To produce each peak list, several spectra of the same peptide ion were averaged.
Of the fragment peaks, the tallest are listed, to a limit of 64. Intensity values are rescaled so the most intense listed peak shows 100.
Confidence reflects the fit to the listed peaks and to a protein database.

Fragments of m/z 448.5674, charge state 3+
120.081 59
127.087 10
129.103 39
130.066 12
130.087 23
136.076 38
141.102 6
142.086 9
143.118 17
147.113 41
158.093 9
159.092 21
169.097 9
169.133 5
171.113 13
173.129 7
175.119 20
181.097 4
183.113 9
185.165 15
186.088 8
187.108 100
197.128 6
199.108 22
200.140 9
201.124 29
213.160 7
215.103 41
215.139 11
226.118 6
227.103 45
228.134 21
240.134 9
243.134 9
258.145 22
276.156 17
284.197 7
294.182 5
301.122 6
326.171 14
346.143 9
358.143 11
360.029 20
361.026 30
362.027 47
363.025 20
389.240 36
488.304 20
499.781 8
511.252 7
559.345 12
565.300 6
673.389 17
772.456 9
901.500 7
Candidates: {"DVMPEVNAVLEK": "99%"}
Matched intensity: 44%
Bonds covered: 10 of 11
Protein: Glucose-6-phosphate isomerase (pgi, P0A6T1)
Organism: Escherichia coli
Order not shown by the fragments: D1-V2
Annotation:
129.103 y1-H2O
130.087 y1-NH3
147.113 y1
187.108 a2
215.103 b2
258.145 y2-H2O
276.156 y2
284.197 internal AVL
326.171 internal PEV
346.143 b3
358.143 internal MPE
389.240 y3
488.304 y4
499.781 y9++
511.252 internal PEVNA
559.345 y5
565.300 y10++
673.389 y6
772.456 y7
901.500 y8

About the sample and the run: The sample originates from Escherichia coli. The data were collected using HCD fragmentation.